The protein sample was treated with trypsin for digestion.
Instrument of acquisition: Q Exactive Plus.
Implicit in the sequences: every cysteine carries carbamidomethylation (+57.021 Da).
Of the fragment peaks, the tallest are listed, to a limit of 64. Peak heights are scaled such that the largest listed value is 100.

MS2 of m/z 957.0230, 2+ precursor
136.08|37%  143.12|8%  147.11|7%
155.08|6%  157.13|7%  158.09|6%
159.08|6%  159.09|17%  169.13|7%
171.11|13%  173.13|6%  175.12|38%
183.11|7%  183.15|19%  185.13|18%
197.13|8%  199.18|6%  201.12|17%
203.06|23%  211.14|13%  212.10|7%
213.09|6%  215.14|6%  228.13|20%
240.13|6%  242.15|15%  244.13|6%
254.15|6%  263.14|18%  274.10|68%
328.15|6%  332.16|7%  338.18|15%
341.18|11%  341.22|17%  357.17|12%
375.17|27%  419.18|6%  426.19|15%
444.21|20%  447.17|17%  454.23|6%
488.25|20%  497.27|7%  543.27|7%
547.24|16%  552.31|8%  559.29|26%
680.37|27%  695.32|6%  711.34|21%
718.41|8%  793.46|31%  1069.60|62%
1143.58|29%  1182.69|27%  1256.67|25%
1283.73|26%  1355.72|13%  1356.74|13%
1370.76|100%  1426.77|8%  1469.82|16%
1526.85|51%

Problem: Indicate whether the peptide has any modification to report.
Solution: No reportable modification.

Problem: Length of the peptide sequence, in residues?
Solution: It contains 17 residues.

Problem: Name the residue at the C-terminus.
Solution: R (arginine).

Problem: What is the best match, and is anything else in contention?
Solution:
1) SDALGVSTLLYLQTLYR (prob. 99%)

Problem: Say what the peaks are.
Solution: 136.08 = imm(Y) | 143.12 = int LG-CO | 157.13 = int AL-CO | 158.09 = y1-NH3 | 171.11 = int LG | 175.12 = y1 | 185.13 = int AL | 197.13 = int TL-H2O | 203.06 = b2 | 215.14 = int TL | 242.15 = int LQ | 244.13 = int GVS | 274.10 = b3 | 338.18 = y2 | 341.22 = int ALGV | 357.17 = int DALG | 426.19 = b5-H2O | 444.21 = b5 | 543.27 = b6 | 552.31 = y4 | 680.37 = y5 | 793.46 = y6 | 1069.60 = y8 | 1182.69 = y9 | 1283.73 = y10 | 1370.76 = y11 | 1469.82 = y12 | 1526.85 = y13

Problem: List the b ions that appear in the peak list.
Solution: b2, b3, b5 and b6.

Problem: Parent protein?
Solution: 1,3-beta-glucan synthase (BGS1, B7FQP6), residues 1220 to 1236.

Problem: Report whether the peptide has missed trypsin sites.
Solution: No.